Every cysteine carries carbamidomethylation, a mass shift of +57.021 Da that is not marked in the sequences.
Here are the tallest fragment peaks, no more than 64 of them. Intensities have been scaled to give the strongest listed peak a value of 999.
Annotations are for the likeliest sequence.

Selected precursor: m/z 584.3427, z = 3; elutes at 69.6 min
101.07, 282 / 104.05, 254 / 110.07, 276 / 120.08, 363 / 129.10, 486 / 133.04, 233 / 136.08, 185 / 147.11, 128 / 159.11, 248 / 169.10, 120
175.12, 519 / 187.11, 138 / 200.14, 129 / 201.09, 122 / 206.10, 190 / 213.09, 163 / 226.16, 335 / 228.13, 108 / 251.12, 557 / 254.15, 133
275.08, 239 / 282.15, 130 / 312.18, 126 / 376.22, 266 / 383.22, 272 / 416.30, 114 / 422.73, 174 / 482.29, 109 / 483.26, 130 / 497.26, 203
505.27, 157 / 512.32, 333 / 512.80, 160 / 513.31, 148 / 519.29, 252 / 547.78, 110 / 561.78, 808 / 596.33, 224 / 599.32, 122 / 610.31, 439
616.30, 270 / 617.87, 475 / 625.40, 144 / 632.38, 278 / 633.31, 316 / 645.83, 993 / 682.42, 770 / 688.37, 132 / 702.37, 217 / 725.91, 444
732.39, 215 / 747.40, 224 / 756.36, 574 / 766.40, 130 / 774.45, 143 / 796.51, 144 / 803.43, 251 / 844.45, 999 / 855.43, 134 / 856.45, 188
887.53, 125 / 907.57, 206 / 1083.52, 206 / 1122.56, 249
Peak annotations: {"175.12": "y1", "519.29": "y5", "632.38": "y6", "747.40": "y7", "844.45": "y8", "422.73": "y8 2+", "512.32": "b4", "625.40": "b5", "682.42": "b6", "907.57": "b8"}
Assignment: RLLELGPKPDIATTAR (confidence 0.99)
PTMs: none
Elemental formula: C77H135N23O23
Mass error: -2.2 ppm
Explained intensity: 23%

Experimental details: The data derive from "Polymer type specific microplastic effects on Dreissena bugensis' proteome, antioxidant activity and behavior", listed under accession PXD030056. The material is from Dreissena rostriformis bugensis. Sample details: material: digestive gland. The digest was prepared with trypsin. Spectrometer: Q Exactive HF-X.